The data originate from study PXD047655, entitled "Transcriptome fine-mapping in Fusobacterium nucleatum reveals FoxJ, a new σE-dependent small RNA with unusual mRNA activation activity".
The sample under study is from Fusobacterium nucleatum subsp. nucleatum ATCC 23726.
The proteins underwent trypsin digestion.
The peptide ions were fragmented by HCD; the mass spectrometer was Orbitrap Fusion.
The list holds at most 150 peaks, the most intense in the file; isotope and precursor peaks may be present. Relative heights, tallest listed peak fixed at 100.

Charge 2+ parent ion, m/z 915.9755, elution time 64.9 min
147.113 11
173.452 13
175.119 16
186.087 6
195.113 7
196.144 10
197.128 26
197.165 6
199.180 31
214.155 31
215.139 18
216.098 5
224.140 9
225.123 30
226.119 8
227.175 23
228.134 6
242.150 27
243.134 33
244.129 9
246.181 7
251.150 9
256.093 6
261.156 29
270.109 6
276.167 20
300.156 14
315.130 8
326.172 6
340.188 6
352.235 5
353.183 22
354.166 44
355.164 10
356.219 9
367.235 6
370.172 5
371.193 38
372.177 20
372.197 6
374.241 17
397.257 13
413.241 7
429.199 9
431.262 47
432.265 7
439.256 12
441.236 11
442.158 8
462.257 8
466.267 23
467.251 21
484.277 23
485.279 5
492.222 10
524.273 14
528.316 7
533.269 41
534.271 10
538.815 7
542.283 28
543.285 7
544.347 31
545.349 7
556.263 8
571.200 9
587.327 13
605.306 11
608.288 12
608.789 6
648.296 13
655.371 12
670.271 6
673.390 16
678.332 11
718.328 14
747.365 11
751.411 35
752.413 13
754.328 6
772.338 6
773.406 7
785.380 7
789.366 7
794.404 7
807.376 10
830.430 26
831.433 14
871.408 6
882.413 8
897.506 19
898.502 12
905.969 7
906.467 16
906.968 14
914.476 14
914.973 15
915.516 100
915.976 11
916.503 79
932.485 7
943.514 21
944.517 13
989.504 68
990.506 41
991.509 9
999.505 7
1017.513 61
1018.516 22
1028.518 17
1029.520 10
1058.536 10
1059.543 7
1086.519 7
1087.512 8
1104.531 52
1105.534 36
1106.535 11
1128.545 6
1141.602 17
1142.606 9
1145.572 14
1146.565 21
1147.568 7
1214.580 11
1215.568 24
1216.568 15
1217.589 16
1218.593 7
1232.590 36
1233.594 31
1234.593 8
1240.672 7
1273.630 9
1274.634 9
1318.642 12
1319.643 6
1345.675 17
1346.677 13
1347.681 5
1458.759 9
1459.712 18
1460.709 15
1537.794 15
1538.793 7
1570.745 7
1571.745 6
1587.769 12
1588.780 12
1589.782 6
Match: IIANTTAEPLETDSEVK, strong
Formula: C78H131N19O31
Intensity explained: 12%
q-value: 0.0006
Species: Fusobacterium nucleatum
Precursor neutral mass: 1829.936 Da
Stretches of unproven order: A3-T5, P9-L10, T12-D13, S14-E15
Peaks accounted for: 1017.513 (y9), 199.180 (a2), 227.175 (b2), 1018.516 (y9 13C), 1146.565 (y10), 1217.589 (y11), 1318.642 (y12), 678.332 (y6), 147.113 (y1), 915.976 (prec^2+), 807.376 (y7), 462.257 (y4), 1218.593 (y11 13C), 1147.568 (y10 13C), 789.366 (y7-18), 999.505 (y9-18), 246.181 (y2), 1319.643 (y12 13C), 1128.545 (y10-18)
Probably co-isolated: QIELIENGGKVDQETR [z=2] - 175.119 (y1), 242.150 (b2), 276.167 (y2), 371.193 (b3), 484.277 (b4), 533.269 (y4), 648.296 (y5), 747.365 (y6), 932.485 (y8), 989.504 (y9), 1232.590 (y11), 1345.675 (y12), 1458.759 (y13)